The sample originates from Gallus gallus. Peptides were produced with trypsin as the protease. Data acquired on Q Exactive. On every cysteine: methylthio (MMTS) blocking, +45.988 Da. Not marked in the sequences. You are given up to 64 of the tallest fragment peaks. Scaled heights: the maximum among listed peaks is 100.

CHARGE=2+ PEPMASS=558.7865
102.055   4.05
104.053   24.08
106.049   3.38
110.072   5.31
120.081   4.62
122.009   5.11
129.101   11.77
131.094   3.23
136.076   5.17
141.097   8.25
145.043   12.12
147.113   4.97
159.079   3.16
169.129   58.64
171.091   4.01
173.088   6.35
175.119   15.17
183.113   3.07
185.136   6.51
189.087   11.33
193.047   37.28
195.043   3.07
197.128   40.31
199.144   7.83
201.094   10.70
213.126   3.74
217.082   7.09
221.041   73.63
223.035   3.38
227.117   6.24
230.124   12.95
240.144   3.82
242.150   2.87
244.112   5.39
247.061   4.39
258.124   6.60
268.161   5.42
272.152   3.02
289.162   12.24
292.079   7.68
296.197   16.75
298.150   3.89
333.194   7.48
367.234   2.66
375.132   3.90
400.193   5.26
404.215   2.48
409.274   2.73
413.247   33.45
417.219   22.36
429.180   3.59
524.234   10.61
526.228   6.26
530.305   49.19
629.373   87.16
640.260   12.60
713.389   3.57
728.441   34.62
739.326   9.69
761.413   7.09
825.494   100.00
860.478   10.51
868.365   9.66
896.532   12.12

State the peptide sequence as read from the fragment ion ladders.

From precursor m/z 558.7865 and charge 2+, the neutral mass comes to 1115.558 Da.

Starting from water plus a proton (19.018), the y series reads from the C-terminus:
y1 175.119: +156.101 = R
y ion 289.162: +114.043 = possibly N, or G + G
y ion 417.219: +128.057 = Q
y ion 530.305: +113.086 = L/I
y ion 629.373: +99.068 = V
y ion 728.441: +99.068 = V
y ion 825.494: +97.053 = P
y ion 896.532: +71.038 = A
End of the y ladder to MH+: 220.03 = a gap that may be A + C(+45.99) (this step gives no order)

b ladder, starting at 1.007 for a proton, read from the N-terminus:
b2 221.041: +220.034 = a gap that may be A + C(+45.99) (this step gives no order)
b3 292.079: +71.038 = A

Partial sequence: <220.034>APVVLQ<114.043>R. L is written for L/I.

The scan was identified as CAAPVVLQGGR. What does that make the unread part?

C[Methylthio]A weighs 220.034, for the gap of 220.034.
GG weighs 114.043, for the gap of 114.043.
The peptide's calculated mass is 1115.558 Da.

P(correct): 0.99
Labelled peaks:
175.119,y1
289.162,y3
417.219,y4
530.305,y5
629.373,y6
728.441,y7
825.494,y8
413.247,y8^2+
896.532,y9
221.041,b2
292.079,b3
400.193,y4-NH3
122.009,a1
193.047,a2
197.128,int PV
199.144,int VV
242.150,int LQ
296.197,int PVV
367.234,int APVV